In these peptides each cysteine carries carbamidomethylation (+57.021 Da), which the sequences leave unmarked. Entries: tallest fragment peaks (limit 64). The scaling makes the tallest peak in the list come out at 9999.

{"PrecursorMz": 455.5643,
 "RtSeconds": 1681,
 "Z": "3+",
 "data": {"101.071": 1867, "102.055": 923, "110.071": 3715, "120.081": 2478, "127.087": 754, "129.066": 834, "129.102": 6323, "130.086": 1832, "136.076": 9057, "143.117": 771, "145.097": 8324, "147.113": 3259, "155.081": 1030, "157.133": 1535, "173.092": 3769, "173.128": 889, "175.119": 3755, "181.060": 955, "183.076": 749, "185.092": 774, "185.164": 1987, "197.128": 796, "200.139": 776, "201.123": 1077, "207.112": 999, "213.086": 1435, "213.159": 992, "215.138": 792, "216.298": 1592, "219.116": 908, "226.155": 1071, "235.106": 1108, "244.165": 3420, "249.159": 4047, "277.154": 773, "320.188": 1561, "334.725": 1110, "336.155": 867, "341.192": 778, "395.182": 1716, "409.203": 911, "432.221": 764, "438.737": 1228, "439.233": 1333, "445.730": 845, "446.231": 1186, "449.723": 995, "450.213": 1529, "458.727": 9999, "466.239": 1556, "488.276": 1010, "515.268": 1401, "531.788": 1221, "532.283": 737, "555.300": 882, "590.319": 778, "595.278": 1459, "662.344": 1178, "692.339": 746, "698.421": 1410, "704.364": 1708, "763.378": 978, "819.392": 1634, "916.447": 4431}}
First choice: TAYLPDNTEGRK (confidence 99%)
Modified residues: none; Calculated mass: 1363.6732 Da; Mass error: -1.6 ppm; Bond coverage: 7 of 11; From protein: E3 ubiquitin-protein ligase DTX3L (Dtx3l, Q3UIR3); Order taken from the database: T1-A2, T8-R11
Peak annotations:
ion	m/z
y8^2	458.73
Y immonium	136.08
a2	145.10
y1-H2O	129.10
y8	916.45
YL-CO internal	249.16
b2	173.09
y1	147.11
y1-NH3	130.09
y6	704.36
y7	819.39
y8-NH3^2	450.21
PD internal	213.09
y9^2	515.27
AY internal	235.11
b2-H2O	155.08
AY-CO internal	207.11
y8-H2O^2	449.72
E immonium	102.06
b3	336.16
y5	590.32
PD-CO internal	185.09
YL internal	277.15

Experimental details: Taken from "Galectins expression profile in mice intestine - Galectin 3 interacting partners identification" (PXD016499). Sample origin: Mus musculus. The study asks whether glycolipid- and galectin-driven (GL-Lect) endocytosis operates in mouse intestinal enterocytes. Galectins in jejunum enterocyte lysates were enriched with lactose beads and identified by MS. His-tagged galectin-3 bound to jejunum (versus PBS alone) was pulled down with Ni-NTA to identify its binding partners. Peptides were produced with trypsin as the protease. Acquired with HCD fragmentation.